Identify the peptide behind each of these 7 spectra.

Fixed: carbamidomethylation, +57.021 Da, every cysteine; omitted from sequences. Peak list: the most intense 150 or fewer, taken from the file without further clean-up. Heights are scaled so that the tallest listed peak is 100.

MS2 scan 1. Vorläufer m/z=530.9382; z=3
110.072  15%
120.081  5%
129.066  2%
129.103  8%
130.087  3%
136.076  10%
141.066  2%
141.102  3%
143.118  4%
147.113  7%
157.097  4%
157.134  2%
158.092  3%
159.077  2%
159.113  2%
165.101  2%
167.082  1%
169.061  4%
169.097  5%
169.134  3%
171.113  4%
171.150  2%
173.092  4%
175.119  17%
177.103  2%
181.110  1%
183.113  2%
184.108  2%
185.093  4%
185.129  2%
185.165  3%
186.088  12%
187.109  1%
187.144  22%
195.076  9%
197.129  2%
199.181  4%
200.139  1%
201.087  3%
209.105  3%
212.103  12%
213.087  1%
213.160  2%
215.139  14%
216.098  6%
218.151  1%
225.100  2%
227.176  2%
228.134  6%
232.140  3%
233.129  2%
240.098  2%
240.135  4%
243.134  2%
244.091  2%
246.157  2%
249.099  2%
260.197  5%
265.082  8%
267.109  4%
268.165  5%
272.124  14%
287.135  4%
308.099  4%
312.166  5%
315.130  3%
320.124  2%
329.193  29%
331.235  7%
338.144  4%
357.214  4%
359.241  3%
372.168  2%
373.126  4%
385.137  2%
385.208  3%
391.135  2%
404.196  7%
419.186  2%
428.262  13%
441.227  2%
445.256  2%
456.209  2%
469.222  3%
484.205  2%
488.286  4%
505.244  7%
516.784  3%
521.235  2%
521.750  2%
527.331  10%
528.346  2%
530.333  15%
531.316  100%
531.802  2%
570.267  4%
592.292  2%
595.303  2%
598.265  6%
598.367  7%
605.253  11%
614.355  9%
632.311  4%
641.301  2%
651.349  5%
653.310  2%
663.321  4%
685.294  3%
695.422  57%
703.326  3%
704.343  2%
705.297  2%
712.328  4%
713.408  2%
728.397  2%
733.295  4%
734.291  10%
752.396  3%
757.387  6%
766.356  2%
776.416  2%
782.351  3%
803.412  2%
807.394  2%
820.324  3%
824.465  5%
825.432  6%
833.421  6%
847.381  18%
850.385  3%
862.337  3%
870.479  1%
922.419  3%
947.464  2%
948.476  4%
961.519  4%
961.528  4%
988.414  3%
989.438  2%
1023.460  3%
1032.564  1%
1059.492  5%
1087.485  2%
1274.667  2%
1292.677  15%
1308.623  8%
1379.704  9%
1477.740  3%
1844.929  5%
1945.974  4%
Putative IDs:
1. NPSPYAHEPAVVPGR | 99%
What each peak is: y7 (695.422), y3 (329.193), y1 (175.119), y12 (1292.677), immonium H (110.072), y4 (428.262), b2 (212.103), y5 (527.331), immonium Y (136.076), b2-NH3 (195.076), y13 (1379.704), y6 (598.367), PYAHE internal (598.265), y3-NH3 (312.166), PAV internal (268.165), y8 (824.465), y9 (961.519), AHE internal (338.144), PYAH internal (469.222), y1-NH3 (158.092), y2 (232.140), y10(2+) (516.784), a2 (184.108), y3(2+) (165.101), PSPYAH internal (653.310), y12-H2O (1274.667), YAH internal (372.168), y10 (1032.564)

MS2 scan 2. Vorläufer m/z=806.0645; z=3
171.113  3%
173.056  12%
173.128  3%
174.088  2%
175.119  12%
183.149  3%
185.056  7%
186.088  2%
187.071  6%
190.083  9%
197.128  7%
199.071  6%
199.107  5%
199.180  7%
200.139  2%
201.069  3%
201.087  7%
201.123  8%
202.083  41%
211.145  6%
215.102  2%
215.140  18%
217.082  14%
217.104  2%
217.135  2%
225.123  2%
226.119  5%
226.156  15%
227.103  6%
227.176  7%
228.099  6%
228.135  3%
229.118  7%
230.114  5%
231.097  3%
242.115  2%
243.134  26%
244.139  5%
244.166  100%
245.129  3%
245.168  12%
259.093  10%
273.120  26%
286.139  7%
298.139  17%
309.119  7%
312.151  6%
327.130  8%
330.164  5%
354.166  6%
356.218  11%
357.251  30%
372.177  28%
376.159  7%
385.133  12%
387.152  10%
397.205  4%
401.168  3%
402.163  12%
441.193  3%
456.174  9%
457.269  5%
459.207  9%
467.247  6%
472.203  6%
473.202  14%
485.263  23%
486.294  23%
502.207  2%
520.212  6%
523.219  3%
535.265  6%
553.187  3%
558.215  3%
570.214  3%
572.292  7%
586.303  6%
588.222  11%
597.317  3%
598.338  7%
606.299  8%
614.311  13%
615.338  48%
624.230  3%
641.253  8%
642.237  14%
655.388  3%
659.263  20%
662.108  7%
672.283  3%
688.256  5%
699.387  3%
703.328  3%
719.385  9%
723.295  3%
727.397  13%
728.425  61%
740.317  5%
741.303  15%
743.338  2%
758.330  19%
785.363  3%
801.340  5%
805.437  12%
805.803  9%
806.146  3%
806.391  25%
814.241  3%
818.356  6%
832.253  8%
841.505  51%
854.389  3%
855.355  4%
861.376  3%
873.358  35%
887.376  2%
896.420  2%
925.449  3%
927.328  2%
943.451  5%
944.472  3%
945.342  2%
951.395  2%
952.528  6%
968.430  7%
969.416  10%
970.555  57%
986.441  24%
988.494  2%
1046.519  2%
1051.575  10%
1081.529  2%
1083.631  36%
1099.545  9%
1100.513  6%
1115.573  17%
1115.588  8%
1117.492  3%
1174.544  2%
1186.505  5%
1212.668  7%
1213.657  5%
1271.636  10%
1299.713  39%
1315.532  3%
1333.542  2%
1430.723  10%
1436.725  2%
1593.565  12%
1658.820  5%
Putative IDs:
1. SNAEADAVDLMSELEIIEELPK | 99%
What each peak is: y2 (244.166), y6 (728.425), y8 (970.555), y7 (841.505), y5 (615.338), b2 (202.083), y11 (1299.713), y9 (1083.631), b9 (873.358), y3 (357.251), ELE internal (372.177), EL internal (243.134), b3 (273.120), b10 (986.441), ELEI internal (485.263), y4 (486.294), b7 (659.263), b8 (758.330), EL-CO internal (215.140), y2-H2O (226.156), b8-NH3 (741.303), b5 (473.202), SE internal (217.082), b7-NH3 (642.237), b4 (402.163), b4-NH3 (385.133), y2 iso1 (245.168), LEI internal (356.218), b6 (588.222), EE internal (259.093), b10-NH3 (969.416), AEAD internal (387.152), y20-NH3(2+) (1099.545), b5-NH3 (456.174), SELE internal (459.207), DL-CO internal (201.123), b7-H2O (641.253), DL internal (229.118), II-CO internal (199.180), b2-NH3 (185.056), y10 (1212.668), DAV internal (286.139), b10-H2O (968.430), AE internal (201.087), y10-NH3(2+) (598.338), II internal (227.176), ELE-H2O internal (354.166), y8-H2O (952.528), AD internal (187.071), LP internal (211.145), SE-H2O internal (199.071), EL internal iso1 (244.139), b8-H2O (740.317), SEL internal (330.164), b12-H2O (1186.505), b9-H2O (855.355), y5-H2O (597.317), b11 (1117.492), DAVD internal (401.168), a3 (245.129), b6-H2O (570.214), AV internal (171.113), EE-CO internal (231.097), LP-CO internal (183.149), b13-H2O (1315.532), b13 (1333.542), VD internal (215.102), a2 (174.088), NA internal (186.088), EL-H2O internal (225.123)

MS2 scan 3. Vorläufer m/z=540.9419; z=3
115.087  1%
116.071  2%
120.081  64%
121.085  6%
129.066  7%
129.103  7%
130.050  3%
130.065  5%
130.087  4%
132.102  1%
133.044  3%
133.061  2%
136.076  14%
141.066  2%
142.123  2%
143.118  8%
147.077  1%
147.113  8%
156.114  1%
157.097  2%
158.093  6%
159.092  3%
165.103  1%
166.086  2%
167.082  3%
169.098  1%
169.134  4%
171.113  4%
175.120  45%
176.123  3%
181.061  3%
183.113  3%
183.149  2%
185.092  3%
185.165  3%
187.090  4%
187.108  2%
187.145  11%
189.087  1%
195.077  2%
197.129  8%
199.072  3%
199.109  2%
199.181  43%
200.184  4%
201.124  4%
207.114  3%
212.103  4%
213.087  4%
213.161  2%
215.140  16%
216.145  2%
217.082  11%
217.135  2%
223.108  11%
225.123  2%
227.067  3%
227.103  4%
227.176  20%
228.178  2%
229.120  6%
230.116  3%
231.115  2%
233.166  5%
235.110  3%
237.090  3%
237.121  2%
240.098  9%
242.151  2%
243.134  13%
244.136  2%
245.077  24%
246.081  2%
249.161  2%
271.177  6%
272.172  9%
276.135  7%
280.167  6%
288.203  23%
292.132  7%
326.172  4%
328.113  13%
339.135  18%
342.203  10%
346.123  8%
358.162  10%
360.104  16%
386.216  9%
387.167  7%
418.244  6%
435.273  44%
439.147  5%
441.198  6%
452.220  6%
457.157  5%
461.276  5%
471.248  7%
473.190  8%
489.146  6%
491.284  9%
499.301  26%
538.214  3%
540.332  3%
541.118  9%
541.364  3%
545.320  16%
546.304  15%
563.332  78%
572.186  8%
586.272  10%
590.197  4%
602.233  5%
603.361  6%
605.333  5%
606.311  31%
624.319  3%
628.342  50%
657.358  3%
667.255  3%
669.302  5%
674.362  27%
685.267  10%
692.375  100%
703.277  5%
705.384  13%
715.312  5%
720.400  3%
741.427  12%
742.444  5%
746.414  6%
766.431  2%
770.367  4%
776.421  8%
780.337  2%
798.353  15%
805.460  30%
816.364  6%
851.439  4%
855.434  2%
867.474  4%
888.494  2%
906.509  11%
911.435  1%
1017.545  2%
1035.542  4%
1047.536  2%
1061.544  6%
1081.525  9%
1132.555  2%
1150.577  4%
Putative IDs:
1. LLDEDETLEQFLR | 99%
What each peak is: y5 (692.375), y4 (563.332), immonium F (120.081), y1 (175.120), y3 (435.273), a2 (199.181), y6 (805.460), y5-H2O (674.362), DE internal (245.077), y2 (288.203), b2 (227.176), DED internal (360.104), TL internal (215.140), y4-H2O (545.320), y4-NH3 (546.304), b7-H2O (798.353), DET-H2O internal (328.113), LE internal (243.134), y7 (906.509), DE-CO internal (217.082), TL-CO internal (187.145), LDE internal (358.162), b5 (586.272), b3 (342.203), TL-H2O internal (197.129), DET internal (346.123), LDED internal (473.190), b4 (471.248), QF internal (276.135), y2-NH3 (271.177), immonium F iso1 (121.085), y3-NH3 (418.244), LD internal (229.120), b7 (816.364), y1-NH3 (158.093), DEDE internal (489.146), b6 (715.312), LD-CO internal (201.124), a2 iso1 (200.184), y9 (1150.577), y8 (1035.542), DE-H2O internal (227.067), y1 iso1 (176.123), b2 iso1 (228.178), LE-H2O internal (225.123), y8-H2O (1017.545), y7-H2O (888.494), LE internal iso1 (244.136), TL internal iso1 (216.145), DE internal iso1 (246.081), b8-H2O (911.435)

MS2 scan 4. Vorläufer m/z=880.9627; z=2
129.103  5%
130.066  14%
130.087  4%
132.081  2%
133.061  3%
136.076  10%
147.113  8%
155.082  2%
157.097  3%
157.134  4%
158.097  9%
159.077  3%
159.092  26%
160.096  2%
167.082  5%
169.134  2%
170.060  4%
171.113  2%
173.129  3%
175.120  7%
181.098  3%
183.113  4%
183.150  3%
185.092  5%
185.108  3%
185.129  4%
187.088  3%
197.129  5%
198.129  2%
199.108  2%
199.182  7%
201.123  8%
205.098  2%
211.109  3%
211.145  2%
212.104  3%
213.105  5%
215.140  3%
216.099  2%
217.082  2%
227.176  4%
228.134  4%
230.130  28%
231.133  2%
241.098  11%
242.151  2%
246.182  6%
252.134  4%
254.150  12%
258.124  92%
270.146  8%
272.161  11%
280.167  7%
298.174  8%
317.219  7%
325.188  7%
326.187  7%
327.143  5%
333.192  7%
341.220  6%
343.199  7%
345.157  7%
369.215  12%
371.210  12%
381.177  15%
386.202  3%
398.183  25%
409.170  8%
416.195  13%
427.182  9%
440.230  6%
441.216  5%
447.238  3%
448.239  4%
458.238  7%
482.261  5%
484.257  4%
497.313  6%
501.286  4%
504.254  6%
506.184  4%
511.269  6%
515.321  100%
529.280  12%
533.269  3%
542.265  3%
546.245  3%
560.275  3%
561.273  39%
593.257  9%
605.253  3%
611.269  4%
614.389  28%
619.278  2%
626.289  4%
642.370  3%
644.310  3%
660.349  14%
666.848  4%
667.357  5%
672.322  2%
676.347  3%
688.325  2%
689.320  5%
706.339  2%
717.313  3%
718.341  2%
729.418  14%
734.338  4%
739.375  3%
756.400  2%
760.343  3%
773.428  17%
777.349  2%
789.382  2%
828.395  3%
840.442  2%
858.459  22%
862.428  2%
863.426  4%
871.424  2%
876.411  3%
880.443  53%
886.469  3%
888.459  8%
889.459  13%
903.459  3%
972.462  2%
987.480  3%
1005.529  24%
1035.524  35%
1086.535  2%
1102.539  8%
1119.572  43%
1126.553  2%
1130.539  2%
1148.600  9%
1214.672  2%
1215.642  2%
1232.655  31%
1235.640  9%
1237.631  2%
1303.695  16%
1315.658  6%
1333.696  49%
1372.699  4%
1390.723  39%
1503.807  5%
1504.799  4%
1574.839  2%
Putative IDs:
1. WAISALNFEDVPTAVK | 99%
What each peak is: y5 (515.321), b2 (258.124), y10 (1119.572), y13 (1390.723), y11 (1232.655), a2 (230.130), y6 (614.389), immonium W (159.092), y9 (1005.529), y8 (858.459), y12 (1303.695), y7 (729.418), VPTA internal (369.215), AIS-H2O internal (254.150), b3 (371.210), b5 (529.280), AIS internal (272.161), y1 (147.113), y10-NH3 (1102.539), IS internal (201.123), VPT internal (298.174), PTA internal (270.146), AISA internal (343.199), y3 (317.219), b4 (458.238), VPT-H2O internal (280.167), y5-H2O (497.313), b4-H2O (440.230), b5-H2O (511.269), y2 (246.182), y14 (1503.807), y1-H2O (129.103), VP internal (197.129), IS-H2O internal (183.113), AI-CO internal (157.134), LN internal (228.134), PTA-H2O internal (252.134), y14 iso1 (1504.799), AI internal (185.129), a5 (501.286), y1-NH3 (130.087), IS-CO internal (173.129), SA internal (159.077), b7-NH3 (739.375), PT-H2O internal (181.098), SALN internal (386.202), VP-CO internal (169.134), y15 (1574.839), a2 iso1 (231.133), PT internal (199.108), immonium W iso1 (160.096), b7 (756.400), AV internal (171.113), y8-H2O (840.442)

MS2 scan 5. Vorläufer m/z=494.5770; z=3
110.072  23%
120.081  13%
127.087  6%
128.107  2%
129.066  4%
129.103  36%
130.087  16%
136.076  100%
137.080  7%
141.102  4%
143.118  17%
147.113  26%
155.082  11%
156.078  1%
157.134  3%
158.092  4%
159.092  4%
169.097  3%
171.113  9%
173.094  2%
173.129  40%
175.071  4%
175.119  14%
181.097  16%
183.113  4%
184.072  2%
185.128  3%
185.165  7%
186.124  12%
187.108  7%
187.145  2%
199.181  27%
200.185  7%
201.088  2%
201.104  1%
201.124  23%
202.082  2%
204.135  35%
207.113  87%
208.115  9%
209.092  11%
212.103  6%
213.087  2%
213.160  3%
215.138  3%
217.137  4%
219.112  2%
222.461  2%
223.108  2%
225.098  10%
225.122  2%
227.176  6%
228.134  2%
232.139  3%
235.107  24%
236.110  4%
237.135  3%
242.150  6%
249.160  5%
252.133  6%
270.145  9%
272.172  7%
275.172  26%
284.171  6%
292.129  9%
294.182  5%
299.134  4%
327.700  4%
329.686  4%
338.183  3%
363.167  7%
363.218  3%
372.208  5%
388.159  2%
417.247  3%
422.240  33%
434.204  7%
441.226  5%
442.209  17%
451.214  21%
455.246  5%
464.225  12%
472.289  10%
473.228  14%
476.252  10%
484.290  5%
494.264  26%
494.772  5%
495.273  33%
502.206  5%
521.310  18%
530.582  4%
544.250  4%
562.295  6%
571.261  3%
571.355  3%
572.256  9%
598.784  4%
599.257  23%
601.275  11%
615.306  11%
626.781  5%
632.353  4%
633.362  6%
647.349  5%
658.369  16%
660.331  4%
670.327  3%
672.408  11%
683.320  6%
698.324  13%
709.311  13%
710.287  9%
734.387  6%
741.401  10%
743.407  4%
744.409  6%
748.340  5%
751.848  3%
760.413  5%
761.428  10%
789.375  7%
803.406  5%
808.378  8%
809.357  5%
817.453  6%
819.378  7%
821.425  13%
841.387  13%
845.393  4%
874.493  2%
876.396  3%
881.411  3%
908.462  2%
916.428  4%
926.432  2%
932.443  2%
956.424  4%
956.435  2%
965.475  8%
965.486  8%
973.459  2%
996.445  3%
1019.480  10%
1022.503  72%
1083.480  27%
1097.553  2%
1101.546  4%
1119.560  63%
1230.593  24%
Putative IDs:
1. AYQPGGSYHVFAGK | 99%
What each peak is: immonium Y (136.076), a2 (207.113), y10 (1022.503), y11 (1119.560), y1-H2O (129.103), y2 (204.135), y4 (422.240), y3 (275.172), y1 (147.113), b2 (235.107), y12-NH3 (1230.593), immonium H (110.072), PGGSYH internal (599.257), y5 (521.310), b4-H2O (442.209), y1-NH3 (130.087), y6 (658.369), immonium F (120.081), y7 (821.425), y2-H2O (186.124), PG internal (155.082), y12-H2O(2+) (615.306), a2 iso1 (208.115), YQ internal (292.129), y9 (965.486), y2-NH3 (187.108), immonium Y iso1 (137.080), b3 (363.167), PG-CO internal (127.087), PGG internal (212.103), y6(2+) (329.686), PGGS internal (299.134), b2 iso1 (236.110), y11-H2O (1101.546), AG internal (129.066), HV internal (237.135), FA internal (219.112), GGS internal (202.082), SYH internal (388.159), y8 (908.462), GGS-H2O internal (184.072)

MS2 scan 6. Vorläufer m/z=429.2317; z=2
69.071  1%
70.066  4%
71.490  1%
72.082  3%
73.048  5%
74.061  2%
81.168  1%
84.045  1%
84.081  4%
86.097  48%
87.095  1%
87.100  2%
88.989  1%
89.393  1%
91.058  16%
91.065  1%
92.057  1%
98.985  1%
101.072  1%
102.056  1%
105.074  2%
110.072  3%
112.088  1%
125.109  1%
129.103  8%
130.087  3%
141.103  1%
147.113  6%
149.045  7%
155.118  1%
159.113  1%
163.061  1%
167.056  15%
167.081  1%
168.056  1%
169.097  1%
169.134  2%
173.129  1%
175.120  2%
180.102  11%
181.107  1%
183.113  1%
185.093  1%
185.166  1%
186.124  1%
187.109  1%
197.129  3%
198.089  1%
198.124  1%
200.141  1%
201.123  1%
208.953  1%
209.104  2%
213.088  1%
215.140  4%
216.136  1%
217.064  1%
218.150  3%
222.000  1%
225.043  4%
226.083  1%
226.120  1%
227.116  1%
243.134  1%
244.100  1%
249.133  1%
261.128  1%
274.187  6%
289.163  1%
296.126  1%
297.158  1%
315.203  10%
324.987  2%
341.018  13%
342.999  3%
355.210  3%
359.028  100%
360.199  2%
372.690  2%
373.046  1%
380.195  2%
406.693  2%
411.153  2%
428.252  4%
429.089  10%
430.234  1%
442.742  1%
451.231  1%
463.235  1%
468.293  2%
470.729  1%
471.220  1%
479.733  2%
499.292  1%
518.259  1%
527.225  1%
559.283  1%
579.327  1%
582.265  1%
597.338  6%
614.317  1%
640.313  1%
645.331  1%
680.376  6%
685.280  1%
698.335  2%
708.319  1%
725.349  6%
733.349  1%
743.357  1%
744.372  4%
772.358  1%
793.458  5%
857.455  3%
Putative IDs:
1. LM(ox)ELHAK | 99%
What each peak is: immonium L/I (86.097), y1-H2O (129.103), y6-CH4SO (680.376), y1 (147.113), y5 (597.338), immonium K-NH3 (84.081), y6 (744.372), immonium H (110.072), y2 (218.150), y3 (355.210), b2-CH4SO (197.129), y1-NH3 (130.087), precursor (857.455), immonium L/I iso1 (87.100), y6(2+) (372.690), ELH internal (380.195), y4 (468.293), immonium E-H2O (84.045), b2 (261.128), y5-H2O (579.327), ELHA internal (451.231), y2-H2O (200.141), immonium E (102.056), b5 (640.313), y2-NH3 (201.123)

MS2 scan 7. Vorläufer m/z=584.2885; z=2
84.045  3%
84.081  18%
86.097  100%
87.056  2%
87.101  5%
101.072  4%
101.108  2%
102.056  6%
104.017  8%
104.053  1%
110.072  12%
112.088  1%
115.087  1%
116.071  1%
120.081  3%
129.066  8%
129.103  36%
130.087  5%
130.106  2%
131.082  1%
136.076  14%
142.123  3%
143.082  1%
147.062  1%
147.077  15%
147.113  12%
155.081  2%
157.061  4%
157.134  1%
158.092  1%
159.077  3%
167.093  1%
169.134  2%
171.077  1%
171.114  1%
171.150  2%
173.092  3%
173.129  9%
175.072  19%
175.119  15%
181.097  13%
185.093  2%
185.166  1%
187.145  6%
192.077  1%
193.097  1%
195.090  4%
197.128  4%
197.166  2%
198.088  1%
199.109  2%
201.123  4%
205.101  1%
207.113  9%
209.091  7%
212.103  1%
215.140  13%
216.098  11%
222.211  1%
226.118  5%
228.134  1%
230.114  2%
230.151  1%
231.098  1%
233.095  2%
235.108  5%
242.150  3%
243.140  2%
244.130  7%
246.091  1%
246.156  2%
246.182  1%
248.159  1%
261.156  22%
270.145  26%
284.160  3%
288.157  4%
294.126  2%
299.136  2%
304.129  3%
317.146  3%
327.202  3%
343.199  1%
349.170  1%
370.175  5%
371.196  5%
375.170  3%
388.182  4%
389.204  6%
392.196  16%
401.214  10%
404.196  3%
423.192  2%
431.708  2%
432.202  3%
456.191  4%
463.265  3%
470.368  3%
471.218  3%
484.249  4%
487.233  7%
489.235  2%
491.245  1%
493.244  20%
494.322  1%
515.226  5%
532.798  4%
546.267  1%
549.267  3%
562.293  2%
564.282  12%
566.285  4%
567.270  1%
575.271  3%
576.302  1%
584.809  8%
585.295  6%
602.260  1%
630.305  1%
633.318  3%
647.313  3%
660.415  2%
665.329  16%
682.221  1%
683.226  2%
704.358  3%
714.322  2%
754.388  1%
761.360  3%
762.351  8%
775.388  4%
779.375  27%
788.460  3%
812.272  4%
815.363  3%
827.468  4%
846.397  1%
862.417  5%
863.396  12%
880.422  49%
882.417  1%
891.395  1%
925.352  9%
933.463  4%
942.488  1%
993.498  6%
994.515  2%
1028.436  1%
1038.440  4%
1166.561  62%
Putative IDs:
1. SSITNTATMNK | 99%
What each peak is: immonium L/I (86.097), y8 (880.422), y1-H2O (129.103), y7 (779.375), b3-H2O (270.145), y2 (261.156), y4 (493.244), b2 (175.072), immonium K-NH3 (84.081), y3 (392.196), y6 (665.329), a2 (147.077), IT internal (215.140), y5 (564.282), y1 (147.113), y8-NH3 (863.396), TN internal (216.098), SI-CO internal (173.129), y7-NH3 (762.351), y2-NH3 (244.130), b4 (389.204), IT-CO internal (187.145), y9 (993.498), y1-NH3 (130.087), y8-H2O (862.417), b4-H2O (371.196), immonium L/I iso1 (87.101), b3 (288.157), IT-H2O internal (197.128), SI internal (201.123), TNTA internal (388.182), b2-H2O (157.061), y6-H2O (647.313), TNT internal (317.146), y7-H2O (761.360), TA internal (173.092), y8-NH3(2+) (432.202), y3-NH3 (375.170), y1-H2O iso1 (130.106), TM internal (233.095), TA-H2O internal (155.081), immonium N (87.056), y8-H2O(2+) (431.708), TNT-H2O internal (299.136), immonium K (101.108), y5-H2O (546.267), TM-CO internal (205.101), TN-H2O internal (198.088), MN internal (246.091), immonium M (104.053)

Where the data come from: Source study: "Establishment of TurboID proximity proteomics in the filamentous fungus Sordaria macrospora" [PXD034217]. The sample material stems from Sordaria macrospora. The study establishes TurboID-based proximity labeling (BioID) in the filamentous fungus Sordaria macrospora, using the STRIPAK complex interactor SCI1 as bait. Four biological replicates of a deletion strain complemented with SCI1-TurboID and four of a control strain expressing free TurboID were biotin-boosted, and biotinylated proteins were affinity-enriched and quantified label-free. Mycelium ground in liquid nitrogen, lysed, SDS-denatured; biotinylated proteins enriched on Strep-Tactin Sepharose, short SDS-PAGE, in-gel trypsin digest, C18 StageTips; nanoLC C18 50 cm, Q Exactive HF, HCD, label-free quantification (MaxQuant). Digested with trypsin. The peptides were measured on Q Exactive HF. Fragment peaks have been charge-reduced to 1+ wherever their charge could be determined.